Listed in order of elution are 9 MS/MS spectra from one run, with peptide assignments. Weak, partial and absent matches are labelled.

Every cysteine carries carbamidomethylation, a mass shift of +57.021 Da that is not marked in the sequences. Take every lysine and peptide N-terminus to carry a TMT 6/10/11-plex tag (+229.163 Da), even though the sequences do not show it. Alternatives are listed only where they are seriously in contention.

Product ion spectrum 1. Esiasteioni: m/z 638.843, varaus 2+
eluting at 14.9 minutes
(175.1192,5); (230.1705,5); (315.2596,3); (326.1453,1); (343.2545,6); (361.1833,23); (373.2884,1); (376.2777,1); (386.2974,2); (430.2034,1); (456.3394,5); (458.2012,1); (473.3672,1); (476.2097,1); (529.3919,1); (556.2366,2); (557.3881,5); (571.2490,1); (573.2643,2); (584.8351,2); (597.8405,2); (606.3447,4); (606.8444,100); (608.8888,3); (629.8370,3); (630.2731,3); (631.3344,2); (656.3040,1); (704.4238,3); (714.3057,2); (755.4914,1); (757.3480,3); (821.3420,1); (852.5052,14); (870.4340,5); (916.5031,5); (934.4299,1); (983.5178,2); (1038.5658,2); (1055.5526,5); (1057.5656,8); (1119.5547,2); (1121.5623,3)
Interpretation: LLTM[Oxidation]PN[Deamidated]GER
Confidence: 0.99
Assignments:
(175.1192,5) [y1]; (230.1705,5) [whole tag]; (315.2596,3) [a1]; (326.1453,1) [n/a]; (343.2545,6) [b1]; (361.1833,23) [y3]; (373.2884,1) [n/a]; (376.2777,1) [n/a]; (386.2974,2) [n/a]; (430.2034,1) [n/a]; (456.3394,5) [b2]; (458.2012,1) [y4-H2O]; (473.3672,1) [n/a]; (476.2097,1) [y4]; (529.3919,1) [a3]; (556.2366,2) [y5-NH3]; (557.3881,5) [b3]; (571.2490,1) [n/a]; (573.2643,2) [y5]; (584.8351,2) [n/a]; (597.8405,2) [n/a]; (606.3447,4) [n/a]; (606.8444,100) [precursor-CH4SO²⁺]; (608.8888,3) [n/a]; (629.8370,3) [precursor-H2O²⁺]; (630.2731,3) [n/a]; (631.3344,2) [n/a]; (656.3040,1) [y6-CH4SO]; (704.4238,3) [b4]; (714.3057,2) [n/a]; (755.4914,1) [n/a]; (757.3480,3) [y7-CH4SO]; (821.3420,1) [y7]; (852.5052,14) [b6-CH4SO]; (870.4340,5) [y8-CH4SO]; (916.5031,5) [b6]; (934.4299,1) [y8]; (983.5178,2) [n/a]; (1038.5658,2) [b8-CH4SO]; (1055.5526,5) [n/a]; (1057.5656,8) [n/a]; (1119.5547,2) [n/a]; (1121.5623,3) [n/a]

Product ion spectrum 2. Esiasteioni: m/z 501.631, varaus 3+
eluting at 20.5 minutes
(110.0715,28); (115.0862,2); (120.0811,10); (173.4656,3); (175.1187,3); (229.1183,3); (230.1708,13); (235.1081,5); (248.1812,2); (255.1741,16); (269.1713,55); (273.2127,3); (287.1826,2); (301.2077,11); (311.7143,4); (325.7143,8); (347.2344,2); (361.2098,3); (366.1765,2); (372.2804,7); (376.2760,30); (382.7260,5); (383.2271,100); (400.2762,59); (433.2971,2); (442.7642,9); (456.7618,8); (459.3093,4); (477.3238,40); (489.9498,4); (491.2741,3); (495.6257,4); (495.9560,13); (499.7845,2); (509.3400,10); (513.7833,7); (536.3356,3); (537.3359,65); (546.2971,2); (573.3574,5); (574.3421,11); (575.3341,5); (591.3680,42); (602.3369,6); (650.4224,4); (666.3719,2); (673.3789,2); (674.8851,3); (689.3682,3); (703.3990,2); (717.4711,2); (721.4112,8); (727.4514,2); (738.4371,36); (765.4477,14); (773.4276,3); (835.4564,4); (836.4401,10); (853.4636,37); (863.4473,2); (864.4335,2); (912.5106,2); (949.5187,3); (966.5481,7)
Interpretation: AVHLDFNTK
Confidence: 0.99
Assignments:
(110.0715,28) [Imm-H]; (115.0862,2) [n/a]; (120.0811,10) [Imm-F]; (173.4656,3) [n/a]; (175.1187,3) [n/a]; (229.1183,3) [int. LD]; (230.1708,13) [whole tag]; (235.1081,5) [n/a]; (248.1812,2) [n/a]; (255.1741,16) [n/a]; (269.1713,55) [b3²⁺]; (273.2127,3) [a1]; (287.1826,2) [y3-H2O²⁺]; (301.2077,11) [b1]; (311.7143,4) [n/a]; (325.7143,8) [b4²⁺]; (347.2344,2) [n/a]; (361.2098,3) [y4-NH3²⁺]; (366.1765,2) [int. HLD]; (372.2804,7) [a2]; (376.2760,30) [y1]; (382.7260,5) [n/a]; (383.2271,100) [b5²⁺]; (400.2762,59) [b2]; (433.2971,2) [n/a]; (442.7642,9) [n/a]; (456.7618,8) [b6²⁺]; (459.3093,4) [y2-H2O]; (477.3238,40) [y2]; (489.9498,4) [n/a]; (491.2741,3) [n/a]; (495.6257,4) [precursor-H2O³⁺]; (495.9560,13) [precursor-NH3³⁺]; (499.7845,2) [n/a]; (509.3400,10) [a3]; (513.7833,7) [b7²⁺]; (536.3356,3) [n/a]; (537.3359,65) [b3]; (546.2971,2) [n/a]; (573.3574,5) [y3-H2O]; (574.3421,11) [y3-NH3]; (575.3341,5) [n/a]; (591.3680,42) [y3]; (602.3369,6) [n/a]; (650.4224,4) [b4]; (666.3719,2) [n/a]; (673.3789,2) [n/a]; (674.8851,3) [n/a]; (689.3682,3) [n/a]; (703.3990,2) [n/a]; (717.4711,2) [n/a]; (721.4112,8) [y4-NH3]; (727.4514,2) [n/a]; (738.4371,36) [y4]; (765.4477,14) [b5]; (773.4276,3) [n/a]; (835.4564,4) [y5-H2O]; (836.4401,10) [y5-NH3]; (853.4636,37) [y5]; (863.4473,2) [n/a]; (864.4335,2) [n/a]; (912.5106,2) [b6]; (949.5187,3) [y6-NH3]; (966.5481,7) [y6]

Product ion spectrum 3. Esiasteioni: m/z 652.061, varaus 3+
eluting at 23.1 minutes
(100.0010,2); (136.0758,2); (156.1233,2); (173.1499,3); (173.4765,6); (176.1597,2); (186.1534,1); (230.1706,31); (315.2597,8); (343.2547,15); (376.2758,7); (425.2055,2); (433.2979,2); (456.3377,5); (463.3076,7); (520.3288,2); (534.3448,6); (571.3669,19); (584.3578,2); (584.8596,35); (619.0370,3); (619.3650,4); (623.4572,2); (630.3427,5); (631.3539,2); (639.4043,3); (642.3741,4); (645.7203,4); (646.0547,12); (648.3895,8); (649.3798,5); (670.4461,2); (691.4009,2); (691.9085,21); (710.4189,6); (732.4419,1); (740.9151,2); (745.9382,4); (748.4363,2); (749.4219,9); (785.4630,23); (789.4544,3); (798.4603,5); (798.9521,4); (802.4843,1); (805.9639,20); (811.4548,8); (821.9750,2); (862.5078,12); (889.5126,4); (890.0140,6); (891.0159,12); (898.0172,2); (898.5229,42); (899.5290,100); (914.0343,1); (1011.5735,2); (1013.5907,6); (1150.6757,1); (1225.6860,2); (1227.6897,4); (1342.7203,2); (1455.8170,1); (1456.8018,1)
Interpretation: ILDVDKYNASK picked at isotope +1
Confidence: 0.99
Assignments:
(100.0010,2) [n/a]; (136.0758,2) [Imm-Y]; (156.1233,2) [n/a]; (173.1499,3) [n/a]; (173.4765,6) [n/a]; (176.1597,2) [n/a]; (186.1534,1) [n/a]; (230.1706,31) [whole tag]; (315.2597,8) [a1]; (343.2547,15) [b1]; (376.2758,7) [y1]; (425.2055,2) [n/a]; (433.2979,2) [n/a]; (456.3377,5) [b2]; (463.3076,7) [y2]; (520.3288,2) [n/a]; (534.3448,6) [y3]; (571.3669,19) [b3]; (584.3578,2) [n/a]; (584.8596,35) [y6²⁺]; (619.0370,3) [n/a]; (619.3650,4) [n/a]; (623.4572,2) [n/a]; (630.3427,5) [n/a]; (631.3539,2) [n/a]; (639.4043,3) [n/a]; (642.3741,4) [y7²⁺]; (645.7203,4) [precursor-H2O³⁺]; (646.0547,12) [precursor-NH3³⁺]; (648.3895,8) [y4]; (649.3798,5) [n/a]; (670.4461,2) [n/a]; (691.4009,2) [n/a]; (691.9085,21) [y8²⁺]; (710.4189,6) [b8²⁺]; (732.4419,1) [n/a]; (740.9151,2) [y9-NH3²⁺]; (745.9382,4) [b9²⁺]; (748.4363,2) [n/a]; (749.4219,9) [y9²⁺]; (785.4630,23) [b5]; (789.4544,3) [b10²⁺]; (798.4603,5) [n/a]; (798.9521,4) [n/a]; (802.4843,1) [n/a]; (805.9639,20) [y10²⁺]; (811.4548,8) [y5]; (821.9750,2) [n/a]; (862.5078,12) [n/a]; (889.5126,4) [n/a]; (890.0140,6) [n/a]; (891.0159,12) [n/a]; (898.0172,2) [n/a]; (898.5229,42) [n/a]; (899.5290,100) [n/a]; (914.0343,1) [n/a]; (1011.5735,2) [n/a]; (1013.5907,6) [n/a]; (1150.6757,1) [n/a]; (1225.6860,2) [n/a]; (1227.6897,4) [n/a]; (1342.7203,2) [n/a]; (1455.8170,1) [n/a]; (1456.8018,1) [n/a]

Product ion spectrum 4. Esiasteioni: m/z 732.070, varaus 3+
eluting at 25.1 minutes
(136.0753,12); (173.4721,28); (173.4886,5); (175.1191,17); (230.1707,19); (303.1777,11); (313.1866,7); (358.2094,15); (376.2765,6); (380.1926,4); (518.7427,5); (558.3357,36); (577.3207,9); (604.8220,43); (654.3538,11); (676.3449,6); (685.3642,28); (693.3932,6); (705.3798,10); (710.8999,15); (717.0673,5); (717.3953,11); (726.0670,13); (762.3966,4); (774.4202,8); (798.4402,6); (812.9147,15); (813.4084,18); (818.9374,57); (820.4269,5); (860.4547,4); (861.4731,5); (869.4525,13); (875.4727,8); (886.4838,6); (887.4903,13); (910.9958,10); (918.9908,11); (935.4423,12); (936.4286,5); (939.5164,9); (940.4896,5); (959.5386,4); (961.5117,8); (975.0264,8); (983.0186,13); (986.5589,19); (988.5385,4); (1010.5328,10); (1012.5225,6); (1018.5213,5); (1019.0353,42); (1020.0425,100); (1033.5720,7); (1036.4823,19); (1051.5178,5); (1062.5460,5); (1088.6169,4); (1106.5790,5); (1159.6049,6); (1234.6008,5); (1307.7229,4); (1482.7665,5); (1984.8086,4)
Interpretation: GTANM[Dioxidation]KDVLTDLAGAAR
Confidence: 0.85
Not ruled out: none of these (confidence 0.15)
Assignments:
(136.0753,12) [n/a]; (173.4721,28) [n/a]; (173.4886,5) [n/a]; (175.1191,17) [y1]; (230.1707,19) [whole tag]; (303.1777,11) [n/a]; (313.1866,7) [int. LAGA]; (358.2094,15) [n/a]; (376.2765,6) [n/a]; (380.1926,4) [n/a]; (518.7427,5) [n/a]; (558.3357,36) [y6]; (577.3207,9) [n/a]; (604.8220,43) [b7²⁺]; (654.3538,11) [b8²⁺]; (676.3449,6) [n/a]; (685.3642,28) [n/a]; (693.3932,6) [n/a]; (705.3798,10) [n/a]; (710.8999,15) [b9²⁺]; (717.0673,5) [n/a]; (717.3953,11) [n/a]; (726.0670,13) [precursor-H2O³⁺]; (762.3966,4) [n/a]; (774.4202,8) [y8]; (798.4402,6) [n/a]; (812.9147,15) [n/a]; (813.4084,18) [n/a]; (818.9374,57) [b11²⁺]; (820.4269,5) [n/a]; (860.4547,4) [n/a]; (861.4731,5) [n/a]; (869.4525,13) [n/a]; (875.4727,8) [b12²⁺]; (886.4838,6) [n/a]; (887.4903,13) [y9]; (910.9958,10) [b13²⁺]; (918.9908,11) [n/a]; (935.4423,12) [n/a]; (936.4286,5) [n/a]; (939.5164,9) [b14²⁺]; (940.4896,5) [n/a]; (959.5386,4) [n/a]; (961.5117,8) [n/a]; (975.0264,8) [b15²⁺]; (983.0186,13) [n/a]; (986.5589,19) [y10]; (988.5385,4) [n/a]; (1010.5328,10) [b16²⁺]; (1012.5225,6) [n/a]; (1018.5213,5) [n/a]; (1019.0353,42) [n/a]; (1020.0425,100) [n/a]; (1033.5720,7) [n/a]; (1036.4823,19) [n/a]; (1051.5178,5) [n/a]; (1062.5460,5) [n/a]; (1088.6169,4) [n/a]; (1106.5790,5) [n/a]; (1159.6049,6) [n/a]; (1234.6008,5) [n/a]; (1307.7229,4) [b8]; (1482.7665,5) [n/a]; (1984.8086,4) [n/a]

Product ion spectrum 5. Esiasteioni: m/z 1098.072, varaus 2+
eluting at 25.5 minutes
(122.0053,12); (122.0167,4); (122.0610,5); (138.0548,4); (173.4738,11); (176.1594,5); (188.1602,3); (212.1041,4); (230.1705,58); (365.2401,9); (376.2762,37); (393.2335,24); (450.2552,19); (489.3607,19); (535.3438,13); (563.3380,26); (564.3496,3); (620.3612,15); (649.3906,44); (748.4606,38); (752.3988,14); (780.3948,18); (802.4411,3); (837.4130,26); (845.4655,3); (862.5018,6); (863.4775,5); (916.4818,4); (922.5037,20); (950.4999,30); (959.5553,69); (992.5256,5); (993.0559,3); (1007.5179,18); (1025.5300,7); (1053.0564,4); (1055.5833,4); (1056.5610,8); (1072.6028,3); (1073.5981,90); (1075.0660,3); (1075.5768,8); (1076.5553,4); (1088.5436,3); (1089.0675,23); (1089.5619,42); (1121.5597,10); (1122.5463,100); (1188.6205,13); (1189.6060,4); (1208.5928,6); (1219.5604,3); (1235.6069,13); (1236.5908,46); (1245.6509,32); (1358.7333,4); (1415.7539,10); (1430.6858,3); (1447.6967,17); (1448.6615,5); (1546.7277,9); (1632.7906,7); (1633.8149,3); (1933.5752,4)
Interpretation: YGLGCGIGN[Deamidated]NPNVCLK
Confidence: 0.99
Assignments:
(122.0053,12) [n/a]; (122.0167,4) [n/a]; (122.0610,5) [n/a]; (138.0548,4) [n/a]; (173.4738,11) [n/a]; (176.1594,5) [n/a]; (188.1602,3) [n/a]; (212.1041,4) [int. NP]; (230.1705,58) [whole tag]; (365.2401,9) [a1]; (376.2762,37) [y1]; (393.2335,24) [b1]; (450.2552,19) [b2]; (489.3607,19) [y2]; (535.3438,13) [a3]; (563.3380,26) [b3]; (564.3496,3) [n/a]; (620.3612,15) [b4]; (649.3906,44) [y3]; (748.4606,38) [y4]; (752.3988,14) [a5]; (780.3948,18) [b5]; (802.4411,3) [n/a]; (837.4130,26) [b6]; (845.4655,3) [n/a]; (862.5018,6) [y5]; (863.4775,5) [n/a]; (916.4818,4) [n/a]; (922.5037,20) [a7]; (950.4999,30) [b7]; (959.5553,69) [y6]; (992.5256,5) [n/a]; (993.0559,3) [n/a]; (1007.5179,18) [b8]; (1025.5300,7) [n/a]; (1053.0564,4) [n/a]; (1055.5833,4) [n/a]; (1056.5610,8) [n/a]; (1072.6028,3) [n/a]; (1073.5981,90) [y7]; (1075.0660,3) [n/a]; (1075.5768,8) [n/a]; (1076.5553,4) [n/a]; (1088.5436,3) [n/a]; (1089.0675,23) [precursor-H2O²⁺]; (1089.5619,42) [precursor-NH3²⁺]; (1121.5597,10) [n/a]; (1122.5463,100) [b9]; (1188.6205,13) [y8]; (1189.6060,4) [n/a]; (1208.5928,6) [a10]; (1219.5604,3) [b10-NH3]; (1235.6069,13) [n/a]; (1236.5908,46) [b10]; (1245.6509,32) [y9]; (1358.7333,4) [y10]; (1415.7539,10) [y11]; (1430.6858,3) [n/a]; (1447.6967,17) [b12]; (1448.6615,5) [n/a]; (1546.7277,9) [n/a]; (1632.7906,7) [y13]; (1633.8149,3) [n/a]; (1933.5752,4) [n/a]

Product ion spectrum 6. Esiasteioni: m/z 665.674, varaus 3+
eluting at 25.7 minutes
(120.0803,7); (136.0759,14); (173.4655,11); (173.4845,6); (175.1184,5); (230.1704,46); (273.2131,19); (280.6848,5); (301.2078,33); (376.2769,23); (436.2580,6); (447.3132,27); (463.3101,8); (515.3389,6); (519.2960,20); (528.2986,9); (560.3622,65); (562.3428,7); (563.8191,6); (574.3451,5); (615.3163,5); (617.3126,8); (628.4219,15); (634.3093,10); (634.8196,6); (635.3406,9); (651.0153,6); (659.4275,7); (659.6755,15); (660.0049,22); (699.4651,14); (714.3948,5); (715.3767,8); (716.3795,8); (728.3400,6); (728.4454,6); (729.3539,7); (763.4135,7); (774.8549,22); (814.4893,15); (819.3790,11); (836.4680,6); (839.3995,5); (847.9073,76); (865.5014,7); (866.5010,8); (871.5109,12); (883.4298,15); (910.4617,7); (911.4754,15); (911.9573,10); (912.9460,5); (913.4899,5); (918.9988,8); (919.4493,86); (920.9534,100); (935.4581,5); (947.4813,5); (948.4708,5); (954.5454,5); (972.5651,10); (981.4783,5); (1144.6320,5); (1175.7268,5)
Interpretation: unidentified

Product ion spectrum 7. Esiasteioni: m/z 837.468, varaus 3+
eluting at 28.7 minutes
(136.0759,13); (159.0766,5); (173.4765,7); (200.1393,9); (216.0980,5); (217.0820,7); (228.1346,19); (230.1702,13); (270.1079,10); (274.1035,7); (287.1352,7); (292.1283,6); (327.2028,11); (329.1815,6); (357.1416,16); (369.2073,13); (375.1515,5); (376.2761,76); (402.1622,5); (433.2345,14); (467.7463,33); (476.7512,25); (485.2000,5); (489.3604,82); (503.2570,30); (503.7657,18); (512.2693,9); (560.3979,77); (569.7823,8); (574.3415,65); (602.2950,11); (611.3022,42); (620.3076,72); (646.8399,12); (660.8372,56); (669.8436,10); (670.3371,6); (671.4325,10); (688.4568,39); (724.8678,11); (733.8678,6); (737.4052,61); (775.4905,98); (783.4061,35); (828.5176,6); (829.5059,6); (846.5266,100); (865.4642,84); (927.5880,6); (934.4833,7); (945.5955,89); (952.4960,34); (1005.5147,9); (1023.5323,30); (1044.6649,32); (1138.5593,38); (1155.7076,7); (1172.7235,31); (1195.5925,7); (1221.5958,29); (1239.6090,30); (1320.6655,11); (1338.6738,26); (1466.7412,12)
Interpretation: TTAAYQSADTVQVVASQALK
Confidence: 0.99
Assignments:
(136.0759,13) [Imm-Y]; (159.0766,5) [int. SA]; (173.4765,7) [n/a]; (200.1393,9) [int. VQ-CO]; (216.0980,5) [int. QS]; (217.0820,7) [int. DT]; (228.1346,19) [int. VQ]; (230.1702,13) [whole tag]; (270.1079,10) [n/a]; (274.1035,7) [int. SAD]; (287.1352,7) [int. QSA]; (292.1283,6) [int. YQ]; (327.2028,11) [int. VQV]; (329.1815,6) [int. TVQ]; (357.1416,16) [n/a]; (369.2073,13) [n/a]; (375.1515,5) [int. SADT]; (376.2761,76) [y1]; (402.1622,5) [int. QSAD]; (433.2345,14) [n/a]; (467.7463,33) [n/a]; (476.7512,25) [n/a]; (485.2000,5) [n/a]; (489.3604,82) [y2]; (503.2570,30) [n/a]; (503.7657,18) [n/a]; (512.2693,9) [n/a]; (560.3979,77) [y3]; (569.7823,8) [n/a]; (574.3415,65) [b4]; (602.2950,11) [n/a]; (611.3022,42) [n/a]; (620.3076,72) [n/a]; (646.8399,12) [n/a]; (660.8372,56) [n/a]; (669.8436,10) [n/a]; (670.3371,6) [n/a]; (671.4325,10) [y4-NH3]; (688.4568,39) [y4]; (724.8678,11) [n/a]; (733.8678,6) [n/a]; (737.4052,61) [b5]; (775.4905,98) [y5]; (783.4061,35) [n/a]; (828.5176,6) [y6-H2O]; (829.5059,6) [y6-NH3]; (846.5266,100) [y6]; (865.4642,84) [b6]; (927.5880,6) [y7-H2O]; (934.4833,7) [b7-H2O]; (945.5955,89) [y7]; (952.4960,34) [b7]; (1005.5147,9) [b8-H2O]; (1023.5323,30) [b8]; (1044.6649,32) [y8]; (1138.5593,38) [b9]; (1155.7076,7) [n/a]; (1172.7235,31) [y9]; (1195.5925,7) [n/a]; (1221.5958,29) [b10-H2O]; (1239.6090,30) [b10]; (1320.6655,11) [b11-H2O]; (1338.6738,26) [b11]; (1466.7412,12) [b12]

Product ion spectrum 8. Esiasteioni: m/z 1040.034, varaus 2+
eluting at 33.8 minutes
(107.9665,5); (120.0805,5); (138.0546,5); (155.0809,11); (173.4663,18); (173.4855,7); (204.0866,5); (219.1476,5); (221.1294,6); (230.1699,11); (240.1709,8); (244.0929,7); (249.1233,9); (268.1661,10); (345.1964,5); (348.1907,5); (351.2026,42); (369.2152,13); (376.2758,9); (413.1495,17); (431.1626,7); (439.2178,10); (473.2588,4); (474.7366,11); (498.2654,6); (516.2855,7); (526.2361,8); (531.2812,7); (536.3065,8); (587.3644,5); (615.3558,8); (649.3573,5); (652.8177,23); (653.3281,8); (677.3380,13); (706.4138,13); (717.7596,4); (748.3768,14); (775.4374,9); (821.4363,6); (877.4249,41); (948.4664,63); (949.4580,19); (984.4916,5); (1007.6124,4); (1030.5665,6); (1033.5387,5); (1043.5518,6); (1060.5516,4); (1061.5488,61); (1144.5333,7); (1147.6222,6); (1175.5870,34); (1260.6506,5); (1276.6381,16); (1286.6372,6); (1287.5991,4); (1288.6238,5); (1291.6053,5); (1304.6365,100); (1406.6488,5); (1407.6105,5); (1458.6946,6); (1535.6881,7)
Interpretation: DQGFAEAINEPGLTFVAA
Confidence: 0.99
Assignments:
(107.9665,5) [n/a]; (120.0805,5) [Imm-F]; (138.0546,5) [n/a]; (155.0809,11) [int. PG]; (173.4663,18) [n/a]; (173.4855,7) [n/a]; (204.0866,5) [n/a]; (219.1476,5) [n/a]; (221.1294,6) [int. TF-CO]; (230.1699,11) [whole tag]; (240.1709,8) [n/a]; (244.0929,7) [int. NE]; (249.1233,9) [int. TF]; (268.1661,10) [int. PGL]; (345.1964,5) [b1]; (348.1907,5) [int. TFV]; (351.2026,42) [n/a]; (369.2152,13) [int. PGLT]; (376.2758,9) [n/a]; (413.1495,17) [n/a]; (431.1626,7) [n/a]; (439.2178,10) [n/a]; (473.2588,4) [b2]; (474.7366,11) [n/a]; (498.2654,6) [n/a]; (516.2855,7) [int. PGLTF]; (526.2361,8) [n/a]; (531.2812,7) [n/a]; (536.3065,8) [n/a]; (587.3644,5) [n/a]; (615.3558,8) [n/a]; (649.3573,5) [n/a]; (652.8177,23) [n/a]; (653.3281,8) [n/a]; (677.3380,13) [b4]; (706.4138,13) [n/a]; (717.7596,4) [n/a]; (748.3768,14) [b5]; (775.4374,9) [y8]; (821.4363,6) [n/a]; (877.4249,41) [b6]; (948.4664,63) [b7]; (949.4580,19) [n/a]; (984.4916,5) [n/a]; (1007.6124,4) [n/a]; (1030.5665,6) [n/a]; (1033.5387,5) [n/a]; (1043.5518,6) [b8-H2O]; (1060.5516,4) [n/a]; (1061.5488,61) [b8]; (1144.5333,7) [n/a]; (1147.6222,6) [n/a]; (1175.5870,34) [b9]; (1260.6506,5) [n/a]; (1276.6381,16) [a10]; (1286.6372,6) [b10-H2O]; (1287.5991,4) [b10-NH3]; (1288.6238,5) [n/a]; (1291.6053,5) [n/a]; (1304.6365,100) [b10]; (1406.6488,5) [n/a]; (1407.6105,5) [n/a]; (1458.6946,6) [b12]; (1535.6881,7) [n/a]

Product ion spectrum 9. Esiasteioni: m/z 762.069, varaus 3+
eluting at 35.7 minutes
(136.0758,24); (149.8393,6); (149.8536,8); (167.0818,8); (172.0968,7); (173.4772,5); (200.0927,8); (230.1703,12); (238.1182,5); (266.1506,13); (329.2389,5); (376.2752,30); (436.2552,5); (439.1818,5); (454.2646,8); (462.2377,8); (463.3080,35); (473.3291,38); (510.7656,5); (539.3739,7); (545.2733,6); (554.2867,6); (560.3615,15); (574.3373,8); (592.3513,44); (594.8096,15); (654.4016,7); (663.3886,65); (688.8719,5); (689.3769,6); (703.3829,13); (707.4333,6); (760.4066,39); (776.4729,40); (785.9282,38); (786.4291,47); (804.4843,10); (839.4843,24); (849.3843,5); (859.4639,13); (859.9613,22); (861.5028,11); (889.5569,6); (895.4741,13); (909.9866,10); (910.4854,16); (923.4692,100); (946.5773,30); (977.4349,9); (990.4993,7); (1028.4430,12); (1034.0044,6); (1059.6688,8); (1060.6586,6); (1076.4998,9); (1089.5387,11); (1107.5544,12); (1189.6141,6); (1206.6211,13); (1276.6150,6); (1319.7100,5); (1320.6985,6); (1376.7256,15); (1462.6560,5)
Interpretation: VPIDGQPASIVQELDDMAR picked at isotope +1
Confidence: 0.80
Not ruled out: none of these (confidence 0.20)
Assignments:
(136.0758,24) [n/a]; (149.8393,6) [n/a]; (149.8536,8) [n/a]; (167.0818,8) [n/a]; (172.0968,7) [n/a]; (173.4772,5) [n/a]; (200.0927,8) [n/a]; (230.1703,12) [whole tag]; (238.1182,5) [n/a]; (266.1506,13) [n/a]; (329.2389,5) [b1]; (376.2752,30) [n/a]; (436.2552,5) [n/a]; (439.1818,5) [n/a]; (454.2646,8) [n/a]; (462.2377,8) [n/a]; (463.3080,35) [n/a]; (473.3291,38) [n/a]; (510.7656,5) [n/a]; (539.3739,7) [b3]; (545.2733,6) [n/a]; (554.2867,6) [n/a]; (560.3615,15) [n/a]; (574.3373,8) [n/a]; (592.3513,44) [n/a]; (594.8096,15) [n/a]; (654.4016,7) [b4]; (663.3886,65) [n/a]; (688.8719,5) [n/a]; (689.3769,6) [n/a]; (703.3829,13) [n/a]; (707.4333,6) [n/a]; (760.4066,39) [n/a]; (776.4729,40) [n/a]; (785.9282,38) [n/a]; (786.4291,47) [n/a]; (804.4843,10) [n/a]; (839.4843,24) [b6]; (849.3843,5) [y7]; (859.4639,13) [n/a]; (859.9613,22) [n/a]; (861.5028,11) [n/a]; (889.5569,6) [n/a]; (895.4741,13) [n/a]; (909.9866,10) [n/a]; (910.4854,16) [n/a]; (923.4692,100) [n/a]; (946.5773,30) [n/a]; (977.4349,9) [y8]; (990.4993,7) [n/a]; (1028.4430,12) [n/a]; (1034.0044,6) [n/a]; (1059.6688,8) [n/a]; (1060.6586,6) [n/a]; (1076.4998,9) [y9]; (1089.5387,11) [n/a]; (1107.5544,12) [n/a]; (1189.6141,6) [n/a]; (1206.6211,13) [n/a]; (1276.6150,6) [y11]; (1319.7100,5) [n/a]; (1320.6985,6) [n/a]; (1376.7256,15) [n/a]; (1462.6560,5) [n/a]

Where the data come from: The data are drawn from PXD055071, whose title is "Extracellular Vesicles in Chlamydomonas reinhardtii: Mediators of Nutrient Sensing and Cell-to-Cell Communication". The sample was taken from Chlamydomonas reinhardtii. Recorded for this sample: material: extracellular vesicles from culture medium. The digest was prepared with trypsin. The spectra come from Orbitrap Fusion, and fragmentation was by HCD.